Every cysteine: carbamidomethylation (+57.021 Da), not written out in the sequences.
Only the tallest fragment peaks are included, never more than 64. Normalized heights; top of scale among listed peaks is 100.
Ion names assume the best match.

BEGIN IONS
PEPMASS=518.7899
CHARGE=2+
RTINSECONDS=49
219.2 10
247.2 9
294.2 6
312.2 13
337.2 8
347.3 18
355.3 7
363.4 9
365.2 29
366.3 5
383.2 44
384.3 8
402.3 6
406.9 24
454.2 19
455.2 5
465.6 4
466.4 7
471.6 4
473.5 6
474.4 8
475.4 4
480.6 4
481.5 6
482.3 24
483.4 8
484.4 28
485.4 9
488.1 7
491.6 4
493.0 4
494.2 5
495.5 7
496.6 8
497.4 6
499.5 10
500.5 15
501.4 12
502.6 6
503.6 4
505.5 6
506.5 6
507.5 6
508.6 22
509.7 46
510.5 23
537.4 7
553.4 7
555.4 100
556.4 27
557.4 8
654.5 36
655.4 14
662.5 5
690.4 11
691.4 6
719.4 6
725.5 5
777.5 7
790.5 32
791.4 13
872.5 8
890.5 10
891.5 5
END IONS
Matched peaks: b3-H2O = 294.2 | b3 = 312.2 | y3 = 347.3 | a4 = 355.3 | y7²⁺ = 363.4 | b4-H2O = 365.2 | b4 = 383.2 | b4 M+1 = 384.3 | y8²⁺ = 406.9 | b5 = 482.3 | b5 M+1 = 483.4 | y4 = 484.4 | y4 M+1 = 485.4 | prec-H2O²⁺ = 509.7 | y5-H2O = 537.4 | b6 = 553.4 | y5 = 555.4 | y5 M+1 = 556.4 | y6 = 654.5 | y6 M+1 = 655.4 | b7 = 690.4 | b7 M+1 = 691.4 | y7 = 725.5 | b8 = 777.5 | b9-H2O = 872.5 | b9 = 890.5 | b9 M+1 = 891.5
Top candidate: (pyro)-QLSAVAHSLK
Conf.: 99%
Mods: cyclisation to pyroglutamate on the N-terminus
Formula: C46H77N13O14
Monoisotopic mass: 1035.5713 Da
Precursor error: -5.8 ppm
Matched intensity: 62%
Cleavages seen: 8 of 9
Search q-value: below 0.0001
Residues the ladder does not order: Q1-L2

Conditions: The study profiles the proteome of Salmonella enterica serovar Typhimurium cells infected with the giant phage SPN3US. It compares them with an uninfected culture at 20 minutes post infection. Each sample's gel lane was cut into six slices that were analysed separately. Protein cleavage by trypsin. Mass spectrometer used: LTQ Orbitrap Velos. Fragment tolerance: 0.5 m/z.